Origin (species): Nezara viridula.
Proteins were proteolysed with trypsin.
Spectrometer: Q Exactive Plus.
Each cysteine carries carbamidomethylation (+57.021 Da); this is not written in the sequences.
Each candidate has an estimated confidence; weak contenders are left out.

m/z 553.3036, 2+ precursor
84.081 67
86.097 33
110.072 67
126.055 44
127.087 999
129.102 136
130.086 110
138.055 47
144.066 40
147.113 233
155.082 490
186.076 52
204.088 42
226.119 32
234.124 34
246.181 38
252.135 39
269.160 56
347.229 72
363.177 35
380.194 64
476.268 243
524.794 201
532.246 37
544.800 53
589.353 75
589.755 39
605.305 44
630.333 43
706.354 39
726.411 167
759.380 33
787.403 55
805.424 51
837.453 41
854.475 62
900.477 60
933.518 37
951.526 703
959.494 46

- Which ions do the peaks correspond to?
  * 147.113 = y1
* 246.181 = y2
* 347.229 = y3
* 476.268 = y4
* 589.353 = y5
* 726.411 = y6
* 854.475 = y7
* 951.526 = y8
* 524.794 = y9(2+)
* 155.082 = b2
* 252.135 = b3
* 380.194 = b4
* 630.333 = b6
* 759.380 = b7
* 959.494 = b9
* 129.102 = y1-H2O
* 130.086 = y1-NH3
* 837.453 = y7-NH3
* 933.518 = y8-H2O
* 234.124 = b3-H2O
* 127.087 = a2
* 226.119 = int PQ
* 363.177 = int PQH
* 605.305 = int PQHIE
* 706.354 = int PQHIET
* 84.081 = imm. K-NH3
* 86.097 = imm. L/I
* 110.072 = imm. H

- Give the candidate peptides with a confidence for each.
  GPPQHIETVK (99%)

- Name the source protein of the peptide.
  K Homology domain-containing protein (NEZAVI_LOCUS5212, A0A9P0H3T1), residues 821 to 830.

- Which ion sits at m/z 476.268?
  The ion y4 accounts for m/z 476.268: the last 4 residues (ETVK), charge 1+.

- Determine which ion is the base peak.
  At m/z 127.087 the ion is a2, which denotes the first 2 residues (GP), charge 1+, minus CO.

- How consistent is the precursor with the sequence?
  The error is -0.1 ppm relative to the theoretical m/z of 553.3037.